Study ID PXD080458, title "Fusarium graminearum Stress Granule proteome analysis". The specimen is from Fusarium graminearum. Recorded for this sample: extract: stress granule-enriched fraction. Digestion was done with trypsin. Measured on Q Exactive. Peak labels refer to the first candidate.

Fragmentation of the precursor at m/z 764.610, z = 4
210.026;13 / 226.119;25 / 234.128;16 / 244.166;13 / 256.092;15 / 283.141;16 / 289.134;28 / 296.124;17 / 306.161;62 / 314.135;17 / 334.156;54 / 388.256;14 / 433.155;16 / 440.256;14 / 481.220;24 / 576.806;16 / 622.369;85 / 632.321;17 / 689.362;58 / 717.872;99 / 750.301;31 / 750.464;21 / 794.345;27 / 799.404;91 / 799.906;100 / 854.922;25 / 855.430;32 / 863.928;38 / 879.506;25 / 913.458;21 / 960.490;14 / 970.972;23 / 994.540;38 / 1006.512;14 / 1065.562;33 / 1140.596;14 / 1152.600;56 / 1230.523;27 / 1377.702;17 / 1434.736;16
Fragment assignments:
| m/z | ion |
|---|---|
| 226.119 | int PQ |
| 283.141 | int GPQ |
| 296.124 | int PSE-H2O |
| 306.161 | a_2 |
| 314.135 | int PSE |
| 334.156 | b_2 |
| 388.256 | y_3 |
| 440.256 | y_7 2+ |
| 481.220 | b_3 |
| 576.806 | y_10 2+ |
| 622.369 | y_5 |
| 632.321 | y_11-NH3 2+ |
| 689.362 | y_12 2+ |
| 717.872 | y_13 2+ |
| 750.464 | y_6 |
| 794.345 | b_6 |
| 799.404 | y_14 2+ |
| 799.906 | y_14 2+ iso1 |
| 854.922 | y_15-H2O 2+ |
| 855.430 | y_15-H2O 2+ iso1 |
| 863.928 | y_15 2+ |
| 879.506 | y_7 |
| 913.458 | y_16 2+ |
| 970.972 | y_17 2+ |
| 994.540 | y_8 |
| 1065.562 | y_9 |
| 1152.600 | y_10 |
| 1230.523 | b_10 |
| 1434.736 | y_13 |
First choice: WFFPSEYGTDVEYGPQSADEKPHQLK [high, 99%]
Mods: none | Formula: C141H195N33O44 | Calculated mass: 3054.4036 Da | Cleavages seen: 16 of 25 | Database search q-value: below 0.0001 | From protein: NmrA-like domain-containing protein (FUG_LOCUS355899, A0A2H3FKW4) | Protein's organism: Gibberella zeae